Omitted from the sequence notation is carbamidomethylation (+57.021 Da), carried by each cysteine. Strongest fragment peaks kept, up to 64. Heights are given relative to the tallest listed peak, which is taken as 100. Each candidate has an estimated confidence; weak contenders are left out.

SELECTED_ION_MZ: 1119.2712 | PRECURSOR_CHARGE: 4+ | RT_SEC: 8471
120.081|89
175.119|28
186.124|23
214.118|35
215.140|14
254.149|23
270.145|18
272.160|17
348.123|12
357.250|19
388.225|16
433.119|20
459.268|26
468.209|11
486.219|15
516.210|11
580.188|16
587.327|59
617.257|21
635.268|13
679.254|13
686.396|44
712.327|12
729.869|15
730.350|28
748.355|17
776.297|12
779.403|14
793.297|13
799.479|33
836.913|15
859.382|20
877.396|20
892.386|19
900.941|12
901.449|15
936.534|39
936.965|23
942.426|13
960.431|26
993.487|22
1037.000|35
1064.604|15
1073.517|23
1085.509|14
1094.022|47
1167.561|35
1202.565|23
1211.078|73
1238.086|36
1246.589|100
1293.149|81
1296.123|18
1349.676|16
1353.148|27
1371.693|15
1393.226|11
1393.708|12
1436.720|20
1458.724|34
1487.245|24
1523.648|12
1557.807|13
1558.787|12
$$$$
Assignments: {"y1": 175.119, "y3": 388.225, "y4": 459.268, "y5": 587.327, "y6": 686.396, "y7": 799.479, "y8": 936.534, "y9": 1064.604, "y11": 1371.693, "y12": 1458.724, "y12^2": 729.869, "y13": 1557.807, "y13^2": 779.403, "y14^2": 836.913, "y15^2": 900.941, "y17^2": 993.487, "y18^2": 1037.000, "y19^2": 1094.022, "y20^2": 1167.561, "y21^2": 1211.078, "y22^2": 1246.589, "y23^2": 1296.123, "y24^2": 1353.148, "b6": 635.268, "b7": 748.355, "b8": 877.396, "b14": 1523.648, "y19-NH3^2": 1085.509, "y21-NH3^2": 1202.565, "y22-NH3^2": 1238.086, "b3-H2O": 270.145, "b5-H2O": 486.219, "b6-H2O": 617.257, "b7-H2O": 730.350, "b8-H2O": 859.382, "b9-H2O": 960.431, "b10-H2O": 1073.517, "VN-CO internal": 186.124, "VN internal": 214.118, "TL internal": 215.140, "SEM internal": 348.123, "SDDD internal": 433.119, "F immonium": 120.081, "y15^2 isotope": 901.449}
Match: TSVSEMLETLSDDDFVNVASFNSNAQDVSCFQHLVQANVR
How sure: 0.99
Mods: only the fixed ones | Matched intensity: 76% | Protein match: Voltage-dependent calcium channel subunit alpha-2/delta-1 (Cacna2d1, O08532) | Taxon: Mus musculus | Observed mass: 4473.056 Da | Order taken from the database: T1-M6, T9-D14, F15-V16, N24-A25, C30-F31, N38-V39

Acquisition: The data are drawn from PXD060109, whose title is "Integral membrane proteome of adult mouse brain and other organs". Organism(s): Mus musculus. Experimental condition: genotype: wild type; material: forebrain; extract: integral membrane fraction (carbonate-extracted); time: adult. Enzymatic digestion was performed using trypsin.